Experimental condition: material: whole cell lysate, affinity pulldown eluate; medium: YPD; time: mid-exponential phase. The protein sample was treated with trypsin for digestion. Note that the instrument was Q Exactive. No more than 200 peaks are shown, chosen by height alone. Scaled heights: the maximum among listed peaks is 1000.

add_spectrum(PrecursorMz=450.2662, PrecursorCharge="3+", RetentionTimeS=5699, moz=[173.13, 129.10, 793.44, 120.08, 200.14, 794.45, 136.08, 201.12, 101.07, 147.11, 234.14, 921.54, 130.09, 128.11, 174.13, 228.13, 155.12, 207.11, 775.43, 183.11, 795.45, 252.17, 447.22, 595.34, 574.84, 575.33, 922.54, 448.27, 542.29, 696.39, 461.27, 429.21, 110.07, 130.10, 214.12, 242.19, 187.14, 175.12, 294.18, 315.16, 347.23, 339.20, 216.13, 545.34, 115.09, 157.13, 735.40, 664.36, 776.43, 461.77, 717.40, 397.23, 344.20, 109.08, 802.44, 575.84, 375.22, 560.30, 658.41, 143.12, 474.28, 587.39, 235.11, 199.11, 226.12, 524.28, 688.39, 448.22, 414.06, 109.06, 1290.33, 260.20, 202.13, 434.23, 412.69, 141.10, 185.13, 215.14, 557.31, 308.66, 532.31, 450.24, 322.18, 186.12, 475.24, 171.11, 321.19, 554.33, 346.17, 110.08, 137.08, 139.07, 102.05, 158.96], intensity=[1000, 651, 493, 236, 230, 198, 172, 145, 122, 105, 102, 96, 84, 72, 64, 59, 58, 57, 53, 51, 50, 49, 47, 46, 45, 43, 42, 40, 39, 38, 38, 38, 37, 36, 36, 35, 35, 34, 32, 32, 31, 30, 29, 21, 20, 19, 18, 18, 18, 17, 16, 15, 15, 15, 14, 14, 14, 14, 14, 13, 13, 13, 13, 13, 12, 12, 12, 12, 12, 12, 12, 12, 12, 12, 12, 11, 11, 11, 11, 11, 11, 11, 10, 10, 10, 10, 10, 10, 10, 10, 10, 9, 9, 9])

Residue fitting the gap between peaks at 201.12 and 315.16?
They sit 114.04 apart, and that matches asparagine (N) (residue mass 114.04).

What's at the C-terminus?
K = lysine.

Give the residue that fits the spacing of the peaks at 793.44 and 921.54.
The distance between the peaks is 128.10, which fits the residue mass of lysine (K), 128.09.

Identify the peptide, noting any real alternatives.
- TVNLKPTFTLSK (very strong, 99%)

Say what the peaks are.
147.11: y1, 234.14: y2, 347.23: y3, 448.27: y4, 595.34: y5, 696.39: y6, 793.44: y7, 397.23: y7++, 921.54: y8, 461.27: y8++, 574.84: y10++, 201.12: b2, 315.16: b3, 129.10: y1-H2O, 130.09: y1-NH3, 216.13: y2-H2O, 109.06: y2-NH3++, 775.43: y7-H2O, 183.11: b2-H2O, 173.13: a2, 171.11: internal PT-CO, 186.12: internal VN-CO, 187.14: internal TL-CO, 199.11: internal PT, 200.14: internal NL-CO, 214.12: internal VN, 215.14: internal TL, 228.13: internal NL, 242.19: internal LK, 346.17: internal PTF, 447.22: internal PTFT, 560.30: internal PTFTL, 120.08: imm(F), 130.10: y1-H2O iso1, 174.13: a2 iso1, 202.13: b2 iso1, 448.22: internal PTFT iso1, 461.77: y8++ iso1, 776.43: y7-H2O iso1, 794.45: y7 iso1, 795.45: y7 iso2, 922.54: y8 iso1

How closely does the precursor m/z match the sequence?
By calculation the m/z is 450.2660, which means an error of +0.4 ppm.